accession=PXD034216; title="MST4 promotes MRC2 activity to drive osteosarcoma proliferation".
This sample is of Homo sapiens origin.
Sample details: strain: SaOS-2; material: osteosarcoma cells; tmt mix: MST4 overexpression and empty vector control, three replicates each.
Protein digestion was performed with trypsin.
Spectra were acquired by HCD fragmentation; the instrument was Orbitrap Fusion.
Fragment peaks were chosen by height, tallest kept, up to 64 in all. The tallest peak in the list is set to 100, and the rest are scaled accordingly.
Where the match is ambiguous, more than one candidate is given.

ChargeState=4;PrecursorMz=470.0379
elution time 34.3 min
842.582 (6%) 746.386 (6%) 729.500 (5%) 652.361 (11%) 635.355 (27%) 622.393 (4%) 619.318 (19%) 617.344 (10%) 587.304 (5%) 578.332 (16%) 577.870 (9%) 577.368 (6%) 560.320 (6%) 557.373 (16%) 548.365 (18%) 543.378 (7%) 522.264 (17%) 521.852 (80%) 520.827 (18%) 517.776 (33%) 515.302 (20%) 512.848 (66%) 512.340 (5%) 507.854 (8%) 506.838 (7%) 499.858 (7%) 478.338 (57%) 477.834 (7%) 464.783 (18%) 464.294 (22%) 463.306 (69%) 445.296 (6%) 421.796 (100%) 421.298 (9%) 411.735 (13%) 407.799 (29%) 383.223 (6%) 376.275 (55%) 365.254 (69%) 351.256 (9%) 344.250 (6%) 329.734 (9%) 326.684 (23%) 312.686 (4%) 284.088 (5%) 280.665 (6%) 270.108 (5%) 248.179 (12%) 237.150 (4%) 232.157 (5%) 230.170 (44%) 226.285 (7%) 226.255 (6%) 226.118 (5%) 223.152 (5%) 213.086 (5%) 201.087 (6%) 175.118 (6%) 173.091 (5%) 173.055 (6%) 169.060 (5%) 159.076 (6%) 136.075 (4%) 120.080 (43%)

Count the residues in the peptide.
12 residues.

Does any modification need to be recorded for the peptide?
Yes, it carries a TMT 6/10/11-plex tag on the N-terminus, a TMT 6/10/11-plex tag on K1 and a TMT 6/10/11-plex tag on K12.

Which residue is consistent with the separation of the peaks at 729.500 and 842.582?
The gap amounts to 113.082; the matching residue is leucine or isoleucine (L/I) at residue mass 113.084.

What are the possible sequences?
(tmt)-K(tmt)AAIISAEGDSK(tmt), high

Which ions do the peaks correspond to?
159.076 SA internal | 173.055 GD internal | 173.091 AE-CO internal | 201.087 AE internal | 223.152 y2-H2O++ | 230.170 cleaved tag | 232.157 y2++ | 280.665 y3-H2O++ | 329.734 b2++ | 365.254 b3++ | 376.275 y1 | 421.796 b4++ | 445.296 y2-H2O | 463.306 y2 | 478.338 b5++ | 512.848 b6-H2O++ | 521.852 b6++ | 548.365 b7-H2O++ | 557.373 b7++ | 560.320 y3-H2O | 578.332 y3 | 617.344 y4-H2O | 635.355 y4 | 729.500 b3 | 746.386 y5-H2O | 842.582 b4

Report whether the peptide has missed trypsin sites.
1, on the C-terminal side of K1.

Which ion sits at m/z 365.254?
Peak at m/z 365.254, assigned b3++: the first 3 residues (KAA), charge 2+.

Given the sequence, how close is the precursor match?
With a calculated m/z of 470.0382, the error comes to -0.7 ppm.